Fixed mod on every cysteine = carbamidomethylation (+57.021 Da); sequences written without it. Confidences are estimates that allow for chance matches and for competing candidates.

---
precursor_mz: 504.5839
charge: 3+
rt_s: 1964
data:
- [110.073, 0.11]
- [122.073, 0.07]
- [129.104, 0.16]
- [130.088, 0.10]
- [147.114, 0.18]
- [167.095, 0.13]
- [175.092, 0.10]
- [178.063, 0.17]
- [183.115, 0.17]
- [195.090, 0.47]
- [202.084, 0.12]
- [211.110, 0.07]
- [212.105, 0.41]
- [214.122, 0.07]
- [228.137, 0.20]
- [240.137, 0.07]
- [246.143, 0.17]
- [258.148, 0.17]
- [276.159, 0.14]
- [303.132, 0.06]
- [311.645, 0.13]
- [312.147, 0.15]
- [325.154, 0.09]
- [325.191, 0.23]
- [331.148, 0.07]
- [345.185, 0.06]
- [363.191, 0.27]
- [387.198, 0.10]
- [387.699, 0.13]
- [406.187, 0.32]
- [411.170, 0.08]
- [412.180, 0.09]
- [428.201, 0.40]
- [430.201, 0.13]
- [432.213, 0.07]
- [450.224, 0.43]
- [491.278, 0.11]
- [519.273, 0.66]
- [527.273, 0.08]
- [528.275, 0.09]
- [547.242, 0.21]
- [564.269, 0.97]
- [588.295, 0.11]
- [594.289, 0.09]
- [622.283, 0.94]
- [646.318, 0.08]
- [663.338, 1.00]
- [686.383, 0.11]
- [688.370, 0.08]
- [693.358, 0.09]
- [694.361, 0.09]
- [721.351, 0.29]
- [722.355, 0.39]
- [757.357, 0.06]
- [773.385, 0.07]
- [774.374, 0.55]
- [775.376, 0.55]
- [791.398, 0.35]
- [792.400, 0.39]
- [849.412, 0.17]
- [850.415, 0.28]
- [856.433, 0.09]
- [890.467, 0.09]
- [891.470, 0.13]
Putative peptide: HPNLCVQVNSSEK
Conf.: 0.99
Cleavages seen: 8 of 12 | Neutral mass: 1510.730 Da
Fragment annotation:
110.073: imm(H)
129.104: y(1)-H2O
130.088: y(1)-NH3
147.114: y(1)
202.084: int NS
212.105: int PN
214.122: int VN
228.137: int NL
258.148: y(2)-H2O
276.159: y(2)
303.132: b(5)-NH3 2+
311.645: b(5) 2+
325.191: int PNL
363.191: y(3)
387.198: y(7)-H2O 2+
432.213: y(4)-H2O
450.224: y(4)
547.242: y(5)-NH3
564.269: y(5)
594.289: a(5)
622.283: b(5)
646.318: y(6)-NH3
663.338: y(6)
693.358: a(6)
721.351: b(6)
773.385: y(7)-H2O
774.374: y(7)-NH3
775.376: y(7)-NH3 isotope
791.398: y(7)
849.412: b(7)
890.467: y(8)

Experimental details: Material from Homo sapiens was analysed. The spectra were recorded with HCD fragmentation.